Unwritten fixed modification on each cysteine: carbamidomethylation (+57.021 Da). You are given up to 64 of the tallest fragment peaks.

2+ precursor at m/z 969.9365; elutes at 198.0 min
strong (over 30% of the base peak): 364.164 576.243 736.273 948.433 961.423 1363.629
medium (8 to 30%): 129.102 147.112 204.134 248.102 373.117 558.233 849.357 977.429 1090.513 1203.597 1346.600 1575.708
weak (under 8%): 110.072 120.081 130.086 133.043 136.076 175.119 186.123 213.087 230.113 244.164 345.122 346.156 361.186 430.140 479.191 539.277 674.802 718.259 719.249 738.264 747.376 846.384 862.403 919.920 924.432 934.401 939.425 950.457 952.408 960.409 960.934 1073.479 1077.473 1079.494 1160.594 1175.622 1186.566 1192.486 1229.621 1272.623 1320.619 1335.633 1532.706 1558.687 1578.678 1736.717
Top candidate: [Carbamyl]-GFLTERDDILCPDCGK
Certainty: 0.99
Close rivals: none found
PTMs: carbamylation on the N-terminus | Chemical formula: C80H127N23O29S2 | Theoretical neutral mass: 1937.8611 Da | Error: -1.4 ppm | Matched intensity: 81% | Taxon: Homo sapiens | Neutral mass: 1937.858 Da
Peaks accounted for: 120.081: Imm-F, 129.102: y1-18, 130.086: y1-17, 133.043: Imm-C(cam), 147.112: y1, 186.123: y2-18, 204.134: y2, 213.087: internal PD, 248.102: b2, 346.156: y3-18, 361.186: b3, 364.164: y3, 373.117: internal CPD, 430.140: internal PDCG, 479.191: y4, 558.233: y5-18, 576.243: y5, 674.802: y11^2, 718.259: y6-18, 719.249: y6-17, 736.273: y6, 747.376: b6, 846.384: y14^2, 849.357: y7, 862.403: b7, 919.920: y15^2, 960.409: b8-17, 960.934: precursor-18^2, 961.423: precursor-17^2, 977.429: b8, 1073.479: b9-17, 1077.473: y9, 1090.513: b9, 1186.566: b10-17, 1192.486: y10, 1203.597: b10, 1335.633: a11, 1346.600: b11-17, 1363.629: b11, 1558.687: b13-17, 1575.708: b13, 1578.678: y13

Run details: The sample was sourced from Homo sapiens. Conditions of this sample: material: cell line; strain: 59M. Enzymatic digestion was performed using trypsin. The data were collected using HCD fragmentation.